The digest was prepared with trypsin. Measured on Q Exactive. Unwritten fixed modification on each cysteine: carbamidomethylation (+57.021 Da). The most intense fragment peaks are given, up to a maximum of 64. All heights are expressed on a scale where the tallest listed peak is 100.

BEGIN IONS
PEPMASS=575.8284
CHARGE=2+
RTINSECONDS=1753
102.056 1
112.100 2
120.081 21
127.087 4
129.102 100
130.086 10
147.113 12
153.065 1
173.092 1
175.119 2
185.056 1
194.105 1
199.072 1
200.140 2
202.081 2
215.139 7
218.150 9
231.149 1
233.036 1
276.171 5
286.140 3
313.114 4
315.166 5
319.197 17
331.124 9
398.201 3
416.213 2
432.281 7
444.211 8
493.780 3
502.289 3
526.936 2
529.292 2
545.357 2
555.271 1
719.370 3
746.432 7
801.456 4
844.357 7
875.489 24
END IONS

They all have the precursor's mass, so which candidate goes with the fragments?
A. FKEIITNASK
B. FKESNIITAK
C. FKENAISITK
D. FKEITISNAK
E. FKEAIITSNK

B, i.e. FKESNIITAK.

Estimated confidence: 0.99
Assignments: Imm-E 102.06, Imm-F 120.08, y1-H2O 129.10, y1-NH3 130.09, y1 147.11, internal-TA 173.09, y2-H2O 200.14, internal-SN 202.08, internal-IT 215.14, y2 218.15, b2 276.17, internal-ESN-H2O 313.11, internal-SNI 315.17, y3 319.20, internal-ESN 331.12, y4 432.28, internal-ESNI 444.21, y9-NH3++ 493.78, y9++ 502.29, y5 545.36, b6 719.37, y7 746.43, y8 875.49